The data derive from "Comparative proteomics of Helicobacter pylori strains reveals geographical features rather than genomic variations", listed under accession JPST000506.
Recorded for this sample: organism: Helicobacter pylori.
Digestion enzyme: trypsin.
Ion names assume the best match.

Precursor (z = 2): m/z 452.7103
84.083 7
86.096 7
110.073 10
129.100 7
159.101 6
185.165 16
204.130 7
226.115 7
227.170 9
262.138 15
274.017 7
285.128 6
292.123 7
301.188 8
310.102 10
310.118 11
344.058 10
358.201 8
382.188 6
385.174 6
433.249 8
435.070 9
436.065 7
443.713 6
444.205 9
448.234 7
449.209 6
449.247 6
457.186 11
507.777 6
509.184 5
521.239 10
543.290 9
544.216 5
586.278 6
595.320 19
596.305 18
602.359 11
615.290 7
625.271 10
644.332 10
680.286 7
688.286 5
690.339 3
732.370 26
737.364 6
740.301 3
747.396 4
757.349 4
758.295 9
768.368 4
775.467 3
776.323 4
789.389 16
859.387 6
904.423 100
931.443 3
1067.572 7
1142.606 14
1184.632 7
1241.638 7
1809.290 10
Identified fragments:
262.138  y2 +DK
448.234  y4 +SV
595.320  y5 +F
732.370  y6 +H
789.389  y7 +G
310.118  b3 +DGH
457.186  b4 +F
544.216  b5 +S
625.271  b6-H2O
740.301  b7-H2O
443.713  p-H2O++
444.205  p-NH3++
904.423  p
110.073  immonium H
First choice: DGHFSVDK
Confidence: 0.99
Elemental formula: C39H57N11O14 | Error: -2.9 ppm | Backbone bonds with an ion: 6 of 7 | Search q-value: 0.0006 | Measured neutral mass: 903.406 Da